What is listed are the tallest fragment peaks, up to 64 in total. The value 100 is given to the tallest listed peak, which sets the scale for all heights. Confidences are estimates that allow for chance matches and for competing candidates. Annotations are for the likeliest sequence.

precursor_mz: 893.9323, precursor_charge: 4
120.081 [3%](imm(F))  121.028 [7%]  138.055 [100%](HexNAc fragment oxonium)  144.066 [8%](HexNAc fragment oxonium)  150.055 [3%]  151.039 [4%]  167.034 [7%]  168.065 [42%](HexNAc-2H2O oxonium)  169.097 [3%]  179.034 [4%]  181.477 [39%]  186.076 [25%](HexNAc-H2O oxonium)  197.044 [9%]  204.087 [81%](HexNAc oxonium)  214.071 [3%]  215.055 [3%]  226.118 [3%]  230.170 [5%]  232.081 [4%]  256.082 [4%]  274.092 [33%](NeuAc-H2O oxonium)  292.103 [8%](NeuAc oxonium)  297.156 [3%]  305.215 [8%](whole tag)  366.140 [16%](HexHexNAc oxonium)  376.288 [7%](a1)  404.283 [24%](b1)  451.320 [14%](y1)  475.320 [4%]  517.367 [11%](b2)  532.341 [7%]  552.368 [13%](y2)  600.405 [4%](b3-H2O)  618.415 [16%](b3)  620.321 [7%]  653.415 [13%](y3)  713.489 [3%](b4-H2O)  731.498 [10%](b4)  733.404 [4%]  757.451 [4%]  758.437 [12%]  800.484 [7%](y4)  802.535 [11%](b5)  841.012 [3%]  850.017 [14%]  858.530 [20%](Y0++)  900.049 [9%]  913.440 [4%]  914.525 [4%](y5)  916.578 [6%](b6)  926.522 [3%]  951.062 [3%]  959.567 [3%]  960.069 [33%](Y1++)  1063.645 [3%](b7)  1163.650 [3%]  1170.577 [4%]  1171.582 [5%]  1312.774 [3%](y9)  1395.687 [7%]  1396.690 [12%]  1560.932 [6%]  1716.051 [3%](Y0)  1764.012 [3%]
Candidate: (+304.21)-VLTLANFTTK(+304.21) carrying about 1857 Da of N-glycan of unsettled composition - 0.90
Measured neutral mass: 3571.700 Da

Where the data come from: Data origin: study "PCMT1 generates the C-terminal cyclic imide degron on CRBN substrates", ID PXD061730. The study's record names Homo sapiens and Mus musculus. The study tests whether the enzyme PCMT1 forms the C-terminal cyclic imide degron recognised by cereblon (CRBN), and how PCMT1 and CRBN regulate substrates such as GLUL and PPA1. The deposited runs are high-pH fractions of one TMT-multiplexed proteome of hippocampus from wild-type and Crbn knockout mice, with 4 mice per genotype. Sample conditions: run type: fraction series; material: hippocampus; tmt channels: wild type and Crbn knockout mice (4 each); fraction: 4. Proteins were subjected to digestion with trypsin. Spectra from Orbitrap Eclipse, fragmentation method HCD.